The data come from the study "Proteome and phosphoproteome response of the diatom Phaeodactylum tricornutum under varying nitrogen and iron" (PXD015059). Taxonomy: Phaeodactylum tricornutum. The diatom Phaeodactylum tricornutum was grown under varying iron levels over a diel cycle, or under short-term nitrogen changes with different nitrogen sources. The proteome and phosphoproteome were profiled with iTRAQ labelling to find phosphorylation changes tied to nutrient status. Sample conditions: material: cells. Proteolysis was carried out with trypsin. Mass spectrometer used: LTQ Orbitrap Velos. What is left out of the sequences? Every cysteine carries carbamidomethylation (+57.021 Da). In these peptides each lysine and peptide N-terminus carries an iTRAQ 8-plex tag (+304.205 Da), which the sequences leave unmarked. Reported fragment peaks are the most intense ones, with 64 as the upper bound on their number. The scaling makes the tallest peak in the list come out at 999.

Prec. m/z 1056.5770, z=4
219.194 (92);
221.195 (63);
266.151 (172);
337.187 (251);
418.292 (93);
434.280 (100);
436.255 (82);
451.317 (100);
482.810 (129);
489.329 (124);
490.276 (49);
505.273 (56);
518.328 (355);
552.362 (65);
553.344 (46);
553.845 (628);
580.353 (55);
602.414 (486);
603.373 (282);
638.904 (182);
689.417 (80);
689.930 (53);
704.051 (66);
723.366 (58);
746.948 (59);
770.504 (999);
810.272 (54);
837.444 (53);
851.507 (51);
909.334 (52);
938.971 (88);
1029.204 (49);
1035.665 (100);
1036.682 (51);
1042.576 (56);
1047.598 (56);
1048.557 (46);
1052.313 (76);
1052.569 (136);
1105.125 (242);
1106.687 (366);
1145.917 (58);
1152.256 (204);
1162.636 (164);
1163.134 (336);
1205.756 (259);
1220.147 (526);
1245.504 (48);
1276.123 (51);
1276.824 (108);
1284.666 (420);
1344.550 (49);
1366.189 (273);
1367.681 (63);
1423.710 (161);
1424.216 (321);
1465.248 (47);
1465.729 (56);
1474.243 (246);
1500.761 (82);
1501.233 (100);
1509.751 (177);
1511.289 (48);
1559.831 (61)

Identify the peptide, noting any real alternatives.
LALPAPPAAVATDYEDDVPLNLTDLYTRLEETK - 0.99

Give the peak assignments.
770.504  b5
1220.147  y18^2
602.414  b3
1284.666  y19^2
1106.687  b9
1163.134  y17^2 isotope
1424.216  y21^2 isotope
1366.189  y20^2
1205.756  b10
337.187  int. APPA
1474.243  y22^2
1105.125  y16^2
1509.751  y23^2
266.151  int. PAP
1162.636  y17^2
1423.710  y21^2
1052.569  precursor-NH3^4 isotope
489.329  b2
451.317  y1
1035.665  b8
1501.233  y23-NH3^2
418.292  b1
436.255  int. PPAAV
1500.761  y23-H2O^2
1052.313  precursor-NH3^4
704.051  y15^3
552.362  y2
505.273  int. PAPPAA
1465.729  y22-NH3^2
1465.248  y22-H2O^2

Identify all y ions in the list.
y1, y2, y15, y16, y17, y18, y19, y20, y21, y22 and y23.